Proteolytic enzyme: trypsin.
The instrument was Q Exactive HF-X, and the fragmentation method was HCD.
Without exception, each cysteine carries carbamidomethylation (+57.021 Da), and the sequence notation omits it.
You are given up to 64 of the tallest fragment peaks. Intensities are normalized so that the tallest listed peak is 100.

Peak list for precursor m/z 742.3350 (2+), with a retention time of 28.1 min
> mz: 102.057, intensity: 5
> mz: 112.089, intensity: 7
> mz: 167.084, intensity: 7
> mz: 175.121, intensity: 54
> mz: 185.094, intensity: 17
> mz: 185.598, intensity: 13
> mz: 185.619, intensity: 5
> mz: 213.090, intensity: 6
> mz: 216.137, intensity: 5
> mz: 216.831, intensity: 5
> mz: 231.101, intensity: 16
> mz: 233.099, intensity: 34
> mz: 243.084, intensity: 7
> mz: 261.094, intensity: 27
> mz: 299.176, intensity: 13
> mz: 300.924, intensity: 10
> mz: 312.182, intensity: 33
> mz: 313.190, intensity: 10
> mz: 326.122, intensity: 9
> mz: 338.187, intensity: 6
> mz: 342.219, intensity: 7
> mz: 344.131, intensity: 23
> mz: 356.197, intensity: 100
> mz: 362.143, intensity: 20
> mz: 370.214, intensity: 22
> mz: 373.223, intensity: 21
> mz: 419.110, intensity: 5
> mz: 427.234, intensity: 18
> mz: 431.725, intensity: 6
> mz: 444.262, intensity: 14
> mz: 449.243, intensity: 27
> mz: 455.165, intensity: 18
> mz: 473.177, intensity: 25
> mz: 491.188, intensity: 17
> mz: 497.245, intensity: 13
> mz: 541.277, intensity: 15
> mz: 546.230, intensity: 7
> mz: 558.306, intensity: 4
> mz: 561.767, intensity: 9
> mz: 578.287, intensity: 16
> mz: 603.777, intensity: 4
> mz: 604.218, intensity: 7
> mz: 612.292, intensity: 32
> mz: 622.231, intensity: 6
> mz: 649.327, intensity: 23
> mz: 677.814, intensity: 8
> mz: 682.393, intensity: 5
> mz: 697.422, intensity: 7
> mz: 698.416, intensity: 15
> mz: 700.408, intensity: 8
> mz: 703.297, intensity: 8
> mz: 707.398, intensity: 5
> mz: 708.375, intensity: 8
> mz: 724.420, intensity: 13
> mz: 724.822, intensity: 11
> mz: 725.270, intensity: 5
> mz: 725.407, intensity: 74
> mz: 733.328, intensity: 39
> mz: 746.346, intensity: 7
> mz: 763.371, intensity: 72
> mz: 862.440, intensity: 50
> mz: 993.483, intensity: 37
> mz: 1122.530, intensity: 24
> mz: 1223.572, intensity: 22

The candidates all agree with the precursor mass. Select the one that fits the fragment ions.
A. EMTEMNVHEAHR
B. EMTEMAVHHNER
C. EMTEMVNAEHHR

Answer: C

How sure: 0.99
Marked peaks: 102.06 [a1], 112.09 [Imm-R-NH3], 175.12 [y1], 213.09 [internal TE-H2O], 231.10 [internal TE], 233.10 [a2], 243.08 [b2-H2O], 261.09 [b2], 312.18 [y2], 344.13 [b3-H2O], 362.14 [b3], 431.73 [y7++], 449.24 [y3], 473.18 [b4-H2O], 491.19 [b4], 497.25 [y8++], 561.77 [y9++], 578.29 [y4], 603.78 [y10-NH3++], 604.22 [b5-H2O], 612.29 [y10++], 622.23 [b5], 649.33 [y5], 677.81 [y11++], 733.33 [precursor-H2O++], 746.35 [y6-NH3], 763.37 [y6], 862.44 [y7], 993.48 [y8], 1122.53 [y9], 1223.57 [y10]